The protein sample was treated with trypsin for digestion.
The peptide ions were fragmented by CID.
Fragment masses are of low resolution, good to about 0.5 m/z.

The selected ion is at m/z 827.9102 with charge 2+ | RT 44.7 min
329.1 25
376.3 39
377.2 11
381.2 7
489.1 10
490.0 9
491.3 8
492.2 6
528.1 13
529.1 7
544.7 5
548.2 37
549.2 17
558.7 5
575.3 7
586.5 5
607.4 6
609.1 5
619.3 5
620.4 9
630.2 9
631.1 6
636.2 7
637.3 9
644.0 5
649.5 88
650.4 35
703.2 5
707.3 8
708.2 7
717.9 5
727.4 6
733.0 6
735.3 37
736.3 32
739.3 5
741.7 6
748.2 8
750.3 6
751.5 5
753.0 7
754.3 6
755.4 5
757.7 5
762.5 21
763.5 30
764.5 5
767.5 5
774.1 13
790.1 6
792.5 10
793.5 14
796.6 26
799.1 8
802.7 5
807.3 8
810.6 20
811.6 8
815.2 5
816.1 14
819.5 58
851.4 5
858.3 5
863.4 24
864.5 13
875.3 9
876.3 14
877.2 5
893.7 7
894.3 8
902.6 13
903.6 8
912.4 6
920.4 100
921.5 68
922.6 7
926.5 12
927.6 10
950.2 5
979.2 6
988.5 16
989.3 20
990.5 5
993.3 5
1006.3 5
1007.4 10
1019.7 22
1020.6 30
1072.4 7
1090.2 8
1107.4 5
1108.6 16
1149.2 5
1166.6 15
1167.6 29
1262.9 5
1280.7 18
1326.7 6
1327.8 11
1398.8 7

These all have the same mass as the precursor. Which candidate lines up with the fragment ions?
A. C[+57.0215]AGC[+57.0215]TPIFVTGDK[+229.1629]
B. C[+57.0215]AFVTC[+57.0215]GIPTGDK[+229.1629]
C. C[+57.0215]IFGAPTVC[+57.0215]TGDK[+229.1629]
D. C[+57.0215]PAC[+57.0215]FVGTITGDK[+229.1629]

Result: D, C[+57.0215]PAC[+57.0215]FVGTITGDK[+229.1629].

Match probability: 0.99
Peak assignments:
- b3, 329.1
- y1, 376.3
- y1 isotope, 377.2
- b4, 489.1
- y2, 491.3
- y3, 548.2
- y3 isotope, 549.2
- b5, 636.2
- y4, 649.5
- y4 isotope, 650.4
- a6, 707.3
- b6, 735.3
- y5, 762.5
- b7, 792.5
- y6, 863.4
- y6 isotope, 864.5
- b8-H2O, 875.3
- y7-H2O, 902.6
- y7-H2O isotope, 903.6
- y7, 920.4
- y7 isotope, 921.5
- b9-H2O, 988.5
- b9, 1006.3
- y8, 1019.7
- b10, 1107.4
- y9, 1166.6
- y10, 1326.7